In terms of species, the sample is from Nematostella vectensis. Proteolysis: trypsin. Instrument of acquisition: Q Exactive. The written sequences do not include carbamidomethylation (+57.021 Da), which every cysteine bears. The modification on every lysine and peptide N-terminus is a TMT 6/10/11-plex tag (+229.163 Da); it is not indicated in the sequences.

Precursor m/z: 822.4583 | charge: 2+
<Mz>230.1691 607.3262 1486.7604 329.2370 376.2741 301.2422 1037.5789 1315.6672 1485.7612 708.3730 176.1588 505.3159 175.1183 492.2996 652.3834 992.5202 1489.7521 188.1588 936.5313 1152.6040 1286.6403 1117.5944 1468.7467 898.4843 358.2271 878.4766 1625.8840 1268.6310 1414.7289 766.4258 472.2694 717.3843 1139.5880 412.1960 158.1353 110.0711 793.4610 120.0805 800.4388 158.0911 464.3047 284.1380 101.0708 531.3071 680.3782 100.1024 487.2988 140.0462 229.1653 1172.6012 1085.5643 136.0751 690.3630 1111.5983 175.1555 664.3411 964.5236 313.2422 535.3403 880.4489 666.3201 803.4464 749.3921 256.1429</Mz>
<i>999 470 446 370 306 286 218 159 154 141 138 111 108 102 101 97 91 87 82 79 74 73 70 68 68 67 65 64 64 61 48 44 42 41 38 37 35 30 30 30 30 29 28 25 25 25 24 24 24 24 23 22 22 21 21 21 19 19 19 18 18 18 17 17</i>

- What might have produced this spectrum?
  VYDTLGNFEK
Confidence: 99%

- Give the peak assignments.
  120.0805 (imm F), 136.0751 (imm Y), 230.1691 (whole tag), 301.2422 (a1), 329.2370 (b1), 376.2741 (y1), 464.3047 (a2), 492.2996 (b2), 505.3159 (y2), 607.3262 (b3), 652.3834 (y3), 680.3782 (a4), 690.3630 (b4-H2O), 708.3730 (b4), 749.3921 (y4-NH3), 766.4258 (y4), 803.4464 (b5-H2O), 878.4766 (b6), 936.5313 (y6), 964.5236 (a7), 992.5202 (b7), 1037.5789 (y7), 1111.5983 (a8), 1139.5880 (b8), 1152.6040 (y8), 1268.6310 (b9), 1315.6672 (y9)

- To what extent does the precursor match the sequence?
  The calculated m/z comes out at 822.4559, for an error of +2.9 ppm.